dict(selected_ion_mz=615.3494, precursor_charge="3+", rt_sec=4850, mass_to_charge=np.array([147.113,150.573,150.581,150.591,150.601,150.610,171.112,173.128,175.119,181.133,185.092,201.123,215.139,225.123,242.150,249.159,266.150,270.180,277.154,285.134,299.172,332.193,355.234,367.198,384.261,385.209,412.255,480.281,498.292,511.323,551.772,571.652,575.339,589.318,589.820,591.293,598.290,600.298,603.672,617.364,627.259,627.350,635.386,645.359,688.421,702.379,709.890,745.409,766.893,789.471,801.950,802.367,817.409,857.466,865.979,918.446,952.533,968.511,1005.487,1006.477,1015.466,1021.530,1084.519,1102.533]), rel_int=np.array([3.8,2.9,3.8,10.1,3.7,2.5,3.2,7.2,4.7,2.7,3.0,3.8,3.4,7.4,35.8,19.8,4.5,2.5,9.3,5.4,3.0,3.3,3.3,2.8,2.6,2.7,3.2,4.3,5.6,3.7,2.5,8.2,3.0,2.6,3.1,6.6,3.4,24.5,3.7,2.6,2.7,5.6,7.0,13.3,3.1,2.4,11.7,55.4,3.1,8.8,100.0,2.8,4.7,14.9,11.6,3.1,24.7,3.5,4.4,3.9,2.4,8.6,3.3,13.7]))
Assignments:
y1 +R 175.119
y5 635.386
y9 1021.530
y10^2+ +R 589.318
y12^2+ +QL 709.890
y13^2+ +A 745.409
y14^2+ +I 801.950
y15^2+ +Q 865.979
b2 +LQ 242.150
b3 +I 355.234
y6-17^2+ 367.198
y15-17^2+ 857.466
b2-17 225.123
int(PS) 185.092
int(YL-28) 249.159
int(YL) 277.154
y10^2+ isotope 589.820
Hits:
  LQIAQLRPSSN(+0.98)YLALR (confidence 0.95)
PTMs: deamidation on N11
Elemental formula: C82H138N24O24
Calculated mass: 1843.0316 Da
Precursor mass error: -2.8 ppm
Intensity explained: 55%
Backbone bonds with an ion: 8 of 15
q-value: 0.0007
Source protein: ADAMTS-like protein 4 (ADAMTSL4, Q6UY14)
Taxon: Homo sapiens
Residues whose order the peaks leave open: Q5-L6, P8-N11, Y12-L15

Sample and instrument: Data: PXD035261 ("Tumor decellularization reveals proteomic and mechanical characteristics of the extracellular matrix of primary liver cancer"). Sample from Homo sapiens. The peptides come from proteins digested with trypsin. Measured on Orbitrap Fusion Lumos (HCD).